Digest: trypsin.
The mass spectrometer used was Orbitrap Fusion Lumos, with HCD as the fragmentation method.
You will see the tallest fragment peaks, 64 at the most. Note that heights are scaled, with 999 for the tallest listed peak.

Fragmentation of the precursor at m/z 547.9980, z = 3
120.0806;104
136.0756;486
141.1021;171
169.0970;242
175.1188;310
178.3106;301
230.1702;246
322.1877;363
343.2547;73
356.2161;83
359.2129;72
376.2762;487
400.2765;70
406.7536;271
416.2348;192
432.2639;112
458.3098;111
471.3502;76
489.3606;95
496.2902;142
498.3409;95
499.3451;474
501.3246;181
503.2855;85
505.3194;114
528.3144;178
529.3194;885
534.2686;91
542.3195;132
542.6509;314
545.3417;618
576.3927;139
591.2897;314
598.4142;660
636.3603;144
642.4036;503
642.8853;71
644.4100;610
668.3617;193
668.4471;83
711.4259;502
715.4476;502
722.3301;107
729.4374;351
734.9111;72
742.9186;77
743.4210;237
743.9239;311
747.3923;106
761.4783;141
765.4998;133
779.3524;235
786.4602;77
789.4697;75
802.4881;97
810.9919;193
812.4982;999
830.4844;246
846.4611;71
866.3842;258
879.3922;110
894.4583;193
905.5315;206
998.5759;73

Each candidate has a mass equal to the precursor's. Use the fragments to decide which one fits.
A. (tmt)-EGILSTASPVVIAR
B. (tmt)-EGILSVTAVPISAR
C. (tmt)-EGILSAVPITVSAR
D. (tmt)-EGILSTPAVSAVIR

D fits best. In terms of matched b and y ions, the counts are 10 for A, 6 for B, 7 for C and 14 for D.

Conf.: almost certain, 99%
Fragment annotation: 812.4982 -> y8+, 529.3194 -> b3+, 545.3417 -> y5+, 644.4100 -> y6+, 642.4036 -> b4+, 715.4476 -> y7+, 711.4259 -> b5-H2O+, 729.4374 -> b5+, 175.1188 -> y1+, 406.7536 -> y8++, 830.4844 -> b6+, 230.1702 -> tag ion, 169.0970 -> internal PA, 416.2348 -> b2+, 501.3246 -> a3+, 528.3144 -> y5-NH3+, 141.1021 -> internal PA-CO, 542.3195 -> p-NH3+++, 458.3098 -> y4+, 802.4881 -> a6+, 998.5759 -> b8+, 359.2129 -> b1+